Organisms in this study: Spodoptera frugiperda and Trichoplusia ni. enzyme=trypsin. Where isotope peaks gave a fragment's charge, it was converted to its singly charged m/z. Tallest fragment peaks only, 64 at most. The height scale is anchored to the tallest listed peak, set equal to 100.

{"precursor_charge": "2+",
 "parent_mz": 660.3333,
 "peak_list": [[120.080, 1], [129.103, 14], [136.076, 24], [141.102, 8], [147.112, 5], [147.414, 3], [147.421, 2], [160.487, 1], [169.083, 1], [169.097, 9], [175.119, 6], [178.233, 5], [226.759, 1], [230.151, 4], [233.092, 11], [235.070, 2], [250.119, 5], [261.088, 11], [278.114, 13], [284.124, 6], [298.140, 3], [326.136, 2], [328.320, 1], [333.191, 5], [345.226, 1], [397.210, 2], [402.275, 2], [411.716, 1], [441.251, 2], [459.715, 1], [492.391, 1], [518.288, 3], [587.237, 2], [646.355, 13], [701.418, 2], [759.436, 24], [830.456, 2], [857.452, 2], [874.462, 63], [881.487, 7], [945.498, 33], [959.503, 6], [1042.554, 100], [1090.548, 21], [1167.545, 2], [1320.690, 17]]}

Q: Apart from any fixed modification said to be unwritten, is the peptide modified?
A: Yes. Reportable: deamidation on N5.

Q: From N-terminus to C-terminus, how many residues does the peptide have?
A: 11 residues long.

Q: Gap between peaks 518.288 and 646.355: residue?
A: The gap comes to 128.067. The residue that fits is glutamine (Q), residue mass 128.059.

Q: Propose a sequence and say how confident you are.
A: YNPAN[Deamidated]LQTLER (high)

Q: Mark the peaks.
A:
1042.554  y9
874.462  y7
945.498  y8
759.436  y6
136.076  Imm-Y
278.114  b2
646.355  y5
261.088  b2-17
169.097  int(PA)
141.102  int(PA-28)
284.124  int(PAN[Deamidated])
175.119  y1
250.119  a2
518.288  y4
397.210  int(PAN[Deamidated]L)

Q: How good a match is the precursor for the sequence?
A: The m/z calculates to 660.3331, so the error is +0.2 ppm.

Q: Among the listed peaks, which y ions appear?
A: y1, y4, y5, y6, y7, y8 and y9.